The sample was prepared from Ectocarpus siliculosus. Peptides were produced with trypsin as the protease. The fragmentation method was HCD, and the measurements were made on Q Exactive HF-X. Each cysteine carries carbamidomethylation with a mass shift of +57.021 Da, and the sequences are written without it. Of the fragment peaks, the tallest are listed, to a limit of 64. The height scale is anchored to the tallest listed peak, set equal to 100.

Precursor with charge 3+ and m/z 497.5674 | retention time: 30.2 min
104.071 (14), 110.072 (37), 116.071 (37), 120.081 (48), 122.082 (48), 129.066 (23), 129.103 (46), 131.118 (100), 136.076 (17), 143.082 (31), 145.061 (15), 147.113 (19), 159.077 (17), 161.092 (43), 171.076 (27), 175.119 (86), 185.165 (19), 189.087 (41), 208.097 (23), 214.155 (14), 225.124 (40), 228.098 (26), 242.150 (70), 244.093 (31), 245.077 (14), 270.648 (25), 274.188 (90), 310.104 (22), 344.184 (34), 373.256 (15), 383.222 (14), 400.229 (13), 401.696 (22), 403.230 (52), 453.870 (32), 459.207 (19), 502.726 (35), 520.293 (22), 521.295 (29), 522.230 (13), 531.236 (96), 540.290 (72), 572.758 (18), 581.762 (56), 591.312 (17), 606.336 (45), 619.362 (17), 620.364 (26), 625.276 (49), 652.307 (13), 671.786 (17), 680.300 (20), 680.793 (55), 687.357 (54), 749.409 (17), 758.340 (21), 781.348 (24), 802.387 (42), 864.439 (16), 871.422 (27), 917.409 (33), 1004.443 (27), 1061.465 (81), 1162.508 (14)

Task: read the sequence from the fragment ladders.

Precursor record: m/z 497.5674 | charge 3+ | neutral mass 1489.680 Da.

y series, reading in from the C-terminus, initial value water plus a proton (19.018):
y1 175.119: +156.101 = R
y2 274.188: +99.069 = V
y3 403.230: +129.042 = E
y4 540.290: +137.060 = H
y5 687.357: +147.067 = F
y6 802.387: +115.030 = D
y7 917.409: +115.022 = D
y8 1004.443: +87.034 = S
y9 1061.465: +57.022 = G
y10 1162.508: +101.043 = T
Final y -> MH+: 328.18 = a stretch of undetermined residues

These singly charged ions give only part of the sequence: [328.18 Da]TGSDDFHEVR.

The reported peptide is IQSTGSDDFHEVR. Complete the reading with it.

- IQS: calculated 328.175, observed 328.18
Calculated mass 1489.680 Da; observed 1489.680 Da.

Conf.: very strong, 99%
Fragment assignments: 175.119 y1 | 274.188 y2 | 403.230 y3 | 540.290 y4 | 270.648 y4++ | 687.357 y5 | 344.184 y5++ | 802.387 y6 | 401.696 y6++ | 917.409 y7 | 459.207 y7++ | 1004.443 y8 | 502.726 y8++ | 1061.465 y9 | 531.236 y9++ | 1162.508 y10 | 581.762 y10++ | 625.276 y11++ | 242.150 b2 | 522.230 y9-H2O++ | 572.758 y10-H2O++ | 680.300 y12-H2O++ | 680.793 y12-NH3++ | 225.124 b2-NH3 | 214.155 a2 | 145.061 int GS | 159.077 int TG | 161.092 int ST-CO | 171.076 int ST-H2O | 189.087 int ST | 110.072 H immonium | 120.081 F immonium
Apparently also in the isolation window: AGDEVM(ox)VVR, charge 2, m/z 496.25; its peaks: 129.066 b2 | 244.093 b3 | 373.256 y3 | 520.293 y4 | 619.362 y5